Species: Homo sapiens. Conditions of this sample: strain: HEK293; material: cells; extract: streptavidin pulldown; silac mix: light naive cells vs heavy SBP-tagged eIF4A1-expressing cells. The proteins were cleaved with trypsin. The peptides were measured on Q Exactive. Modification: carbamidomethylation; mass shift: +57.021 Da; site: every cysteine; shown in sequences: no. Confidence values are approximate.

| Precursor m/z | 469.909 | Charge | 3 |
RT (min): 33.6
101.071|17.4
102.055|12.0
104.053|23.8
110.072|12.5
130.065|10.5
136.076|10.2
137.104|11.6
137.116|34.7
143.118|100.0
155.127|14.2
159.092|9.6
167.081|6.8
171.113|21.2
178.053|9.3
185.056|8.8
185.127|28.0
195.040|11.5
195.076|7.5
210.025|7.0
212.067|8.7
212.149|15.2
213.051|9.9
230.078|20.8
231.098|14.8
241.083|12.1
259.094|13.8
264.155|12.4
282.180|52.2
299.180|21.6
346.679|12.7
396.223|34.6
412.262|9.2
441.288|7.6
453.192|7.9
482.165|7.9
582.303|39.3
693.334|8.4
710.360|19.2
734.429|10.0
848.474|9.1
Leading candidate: AVEEMNGK(+8)EISGK(+8)
ID confidence: confident
Bonds covered: 7 of 12 | From protein: Polyadenylate-binding protein 4 (PABPC4, Q13310) | Protein positions: 247-259 | Protein's organism: Homo sapiens | Precursor neutral mass: 1406.705 Da
Assignments: 155.127 is y1, 212.149 is y2, 299.180 is y3, 412.262 is y4, 734.429 is y7, 848.474 is y8, 171.113 is b2, 137.116 is y1-H2O, 143.118 is a2, 102.055 is E immonium, 104.053 is M immonium